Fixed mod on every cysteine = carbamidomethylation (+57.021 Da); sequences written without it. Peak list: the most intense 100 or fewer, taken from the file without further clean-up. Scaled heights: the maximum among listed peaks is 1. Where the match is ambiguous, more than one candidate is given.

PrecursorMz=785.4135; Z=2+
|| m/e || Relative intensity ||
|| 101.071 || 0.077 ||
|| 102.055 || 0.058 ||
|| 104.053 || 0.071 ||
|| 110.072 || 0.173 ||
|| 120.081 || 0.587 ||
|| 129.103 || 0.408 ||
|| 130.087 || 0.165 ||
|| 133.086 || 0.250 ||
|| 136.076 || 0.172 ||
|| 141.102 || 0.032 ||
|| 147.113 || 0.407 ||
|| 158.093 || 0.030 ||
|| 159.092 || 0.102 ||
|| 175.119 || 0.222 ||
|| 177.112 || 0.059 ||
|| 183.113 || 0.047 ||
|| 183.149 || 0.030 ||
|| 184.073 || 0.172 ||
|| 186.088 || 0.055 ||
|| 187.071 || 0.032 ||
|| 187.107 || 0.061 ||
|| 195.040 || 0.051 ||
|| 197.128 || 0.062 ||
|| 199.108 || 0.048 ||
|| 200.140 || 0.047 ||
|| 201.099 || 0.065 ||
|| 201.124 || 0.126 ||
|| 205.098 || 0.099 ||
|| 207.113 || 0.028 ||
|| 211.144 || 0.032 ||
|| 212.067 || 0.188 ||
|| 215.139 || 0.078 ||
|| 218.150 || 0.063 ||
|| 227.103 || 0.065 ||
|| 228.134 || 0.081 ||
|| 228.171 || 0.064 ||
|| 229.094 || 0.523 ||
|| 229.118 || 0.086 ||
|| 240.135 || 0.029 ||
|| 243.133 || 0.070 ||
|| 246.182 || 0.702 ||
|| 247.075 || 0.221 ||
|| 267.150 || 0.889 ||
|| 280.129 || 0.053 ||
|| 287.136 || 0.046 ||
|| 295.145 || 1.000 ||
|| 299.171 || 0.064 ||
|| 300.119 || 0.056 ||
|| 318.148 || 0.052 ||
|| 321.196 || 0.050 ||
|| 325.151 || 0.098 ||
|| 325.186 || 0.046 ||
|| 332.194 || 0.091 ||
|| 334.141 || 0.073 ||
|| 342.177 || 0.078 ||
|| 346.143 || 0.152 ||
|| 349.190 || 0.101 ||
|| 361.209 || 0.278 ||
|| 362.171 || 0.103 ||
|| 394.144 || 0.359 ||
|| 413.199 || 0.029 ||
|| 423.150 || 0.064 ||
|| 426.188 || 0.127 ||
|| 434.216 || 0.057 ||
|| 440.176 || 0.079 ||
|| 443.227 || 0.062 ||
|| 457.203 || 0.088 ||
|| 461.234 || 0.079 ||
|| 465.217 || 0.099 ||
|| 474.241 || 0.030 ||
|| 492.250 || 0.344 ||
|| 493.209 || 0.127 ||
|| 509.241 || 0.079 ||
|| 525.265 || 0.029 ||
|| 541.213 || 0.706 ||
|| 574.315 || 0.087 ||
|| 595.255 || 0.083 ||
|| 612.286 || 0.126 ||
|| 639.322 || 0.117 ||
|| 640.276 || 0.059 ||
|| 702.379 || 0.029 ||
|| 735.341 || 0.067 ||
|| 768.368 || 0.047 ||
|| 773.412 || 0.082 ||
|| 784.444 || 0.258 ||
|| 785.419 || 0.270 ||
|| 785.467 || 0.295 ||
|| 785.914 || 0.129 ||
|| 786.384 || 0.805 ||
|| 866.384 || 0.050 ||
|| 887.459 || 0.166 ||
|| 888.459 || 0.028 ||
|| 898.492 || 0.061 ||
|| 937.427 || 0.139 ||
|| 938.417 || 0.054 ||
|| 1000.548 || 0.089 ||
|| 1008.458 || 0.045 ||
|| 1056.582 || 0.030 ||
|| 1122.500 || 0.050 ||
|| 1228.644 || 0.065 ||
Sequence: NNIDLLNAQLENAK [firm, 99%]
Monoisotopic mass: 1568.8158 Da
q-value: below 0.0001
From protein: Uncharacterized protein (NCU04059, Q7RZF8)
Organism: Neurospora crassa
Explained peaks: 147.113 y_1 +K | 218.150 y_2 +A | 332.194 y_3 +N | 461.234 y_4 +E | 574.315 y_5 +L | 702.379 y_6 +Q | 773.412 y_7 +A | 887.459 y_8 +N | 1000.548 y_9 +L | 1228.644 y_11 +DL | 229.094 b_2 +NN | 342.177 b_3 +I | 457.203 b_4 +D | 129.103 y_1-H2O | 130.087 y_1-NH3 | 200.140 y_2-H2O | 201.124 y_2-NH3 | 443.227 y_4-H2O | 212.067 b_2-NH3 | 325.151 b_3-NH3 | 440.176 b_4-NH3 | 201.099 a_2 | 785.419 precursor++ | 299.171 int(LNA) | 101.071 imm Q | 102.055 imm E | 785.914 precursor++ 13C | 888.459 y_8 13C

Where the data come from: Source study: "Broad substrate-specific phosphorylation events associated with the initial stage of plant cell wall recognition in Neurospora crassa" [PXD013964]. The sample material stems from Neurospora crassa. Experimental condition: strain: FGSC 2489; genotype: wild type; medium: Vogel's salts, pre-grown on 2% sucrose; treatment: cellobiose; dose: 0.5%; time: 2 minute. Protease for the digest: trypsin. What were the spectra measured on? Q Exactive.